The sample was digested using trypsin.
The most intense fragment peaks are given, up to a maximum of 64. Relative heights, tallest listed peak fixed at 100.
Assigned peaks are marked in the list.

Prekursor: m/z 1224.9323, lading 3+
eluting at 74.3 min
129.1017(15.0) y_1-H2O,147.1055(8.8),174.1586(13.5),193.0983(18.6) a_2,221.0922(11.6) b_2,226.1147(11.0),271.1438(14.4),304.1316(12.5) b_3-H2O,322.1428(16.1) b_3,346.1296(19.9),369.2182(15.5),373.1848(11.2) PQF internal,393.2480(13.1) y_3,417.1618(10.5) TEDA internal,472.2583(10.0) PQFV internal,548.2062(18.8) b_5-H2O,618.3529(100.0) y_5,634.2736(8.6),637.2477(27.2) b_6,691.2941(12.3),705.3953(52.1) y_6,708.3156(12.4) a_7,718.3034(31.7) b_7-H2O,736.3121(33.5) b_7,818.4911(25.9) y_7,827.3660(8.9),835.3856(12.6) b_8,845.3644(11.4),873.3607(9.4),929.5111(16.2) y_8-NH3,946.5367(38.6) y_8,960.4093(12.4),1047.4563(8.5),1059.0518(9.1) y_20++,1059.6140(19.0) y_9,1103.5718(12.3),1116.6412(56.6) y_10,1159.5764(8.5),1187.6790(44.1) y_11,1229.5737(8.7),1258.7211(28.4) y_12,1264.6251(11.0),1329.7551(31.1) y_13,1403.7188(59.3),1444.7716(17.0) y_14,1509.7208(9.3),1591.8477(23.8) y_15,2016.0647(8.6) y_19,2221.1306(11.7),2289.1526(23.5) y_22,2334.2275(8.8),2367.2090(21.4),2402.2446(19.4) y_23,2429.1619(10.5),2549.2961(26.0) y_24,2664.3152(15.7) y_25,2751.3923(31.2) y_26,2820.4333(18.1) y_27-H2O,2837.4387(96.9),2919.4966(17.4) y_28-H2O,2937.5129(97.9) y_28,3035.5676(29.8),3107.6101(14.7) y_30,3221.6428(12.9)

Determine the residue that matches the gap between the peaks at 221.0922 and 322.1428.
The gap amounts to 101.0506; the matching residue is threonine (T) at residue mass 101.0477.

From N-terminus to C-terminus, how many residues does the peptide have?
Peptide length = 35 residues.

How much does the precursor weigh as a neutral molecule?
Result 3671.775 Da; calc: (m/z − 1.00728) × 3.

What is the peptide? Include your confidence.
GYTEDAVVSSDFLGDTHSSIFDAAAGIQLSPQFVK [0.99]

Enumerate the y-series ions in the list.
y3, y5, y6, y7, y8, y9, y10, y11, y12, y13, y14, y15, y19, y20, y22, y23, y24, y25, y26, y28 and y30.

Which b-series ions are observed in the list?
b2, b3, b6, b7 and b8.

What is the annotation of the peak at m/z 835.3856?
m/z 835.3856: b_8, the first 8 residues (GYTEDAVV), charge 1+.

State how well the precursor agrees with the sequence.
Calc. m/z 1224.9283, error +3.2 ppm.